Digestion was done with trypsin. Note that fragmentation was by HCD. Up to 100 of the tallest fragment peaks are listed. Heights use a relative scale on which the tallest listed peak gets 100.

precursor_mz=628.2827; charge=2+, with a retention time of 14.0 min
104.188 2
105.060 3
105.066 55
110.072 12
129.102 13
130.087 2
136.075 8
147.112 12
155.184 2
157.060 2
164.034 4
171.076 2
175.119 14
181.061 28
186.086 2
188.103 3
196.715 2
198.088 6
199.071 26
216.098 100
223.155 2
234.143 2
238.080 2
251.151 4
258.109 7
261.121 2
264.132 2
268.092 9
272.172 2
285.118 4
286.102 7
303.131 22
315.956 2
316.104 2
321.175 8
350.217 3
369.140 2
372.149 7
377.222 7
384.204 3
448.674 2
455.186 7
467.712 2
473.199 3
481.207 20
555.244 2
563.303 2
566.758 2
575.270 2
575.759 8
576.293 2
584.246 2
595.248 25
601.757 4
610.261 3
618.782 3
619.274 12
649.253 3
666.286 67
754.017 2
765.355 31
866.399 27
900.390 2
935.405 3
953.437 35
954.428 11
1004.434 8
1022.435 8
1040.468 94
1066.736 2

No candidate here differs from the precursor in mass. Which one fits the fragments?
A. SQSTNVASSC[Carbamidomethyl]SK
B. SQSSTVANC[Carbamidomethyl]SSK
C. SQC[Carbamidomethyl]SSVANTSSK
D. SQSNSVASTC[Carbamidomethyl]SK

B, that is, SQSSTVANC[Carbamidomethyl]SSK. b and y ions matched to peaks: 8 for A, 13 for B, 8 for C and 7 for D.

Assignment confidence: 99%
Matched peaks: {"y1-H2O": 129.102, "y1-NH3": 130.087, "y1": 147.112, "int. AN": 186.086, "a2": 188.103, "b2-H2O": 198.088, "b2-NH3": 199.071, "b2": 216.098, "y2": 234.143, "b3-H2O": 285.118, "b3-NH3": 286.102, "b3": 303.131, "y3": 321.175, "b4-H2O": 372.149, "b5-H2O": 473.199, "y4": 481.207, "y11-H2O^2+": 575.759, "y5": 595.248, "parent-H2O^2+": 619.274, "y6-NH3": 649.253, "y6": 666.286, "y7": 765.355, "y8": 866.399, "y9": 953.437, "b10": 1022.435, "y10": 1040.468}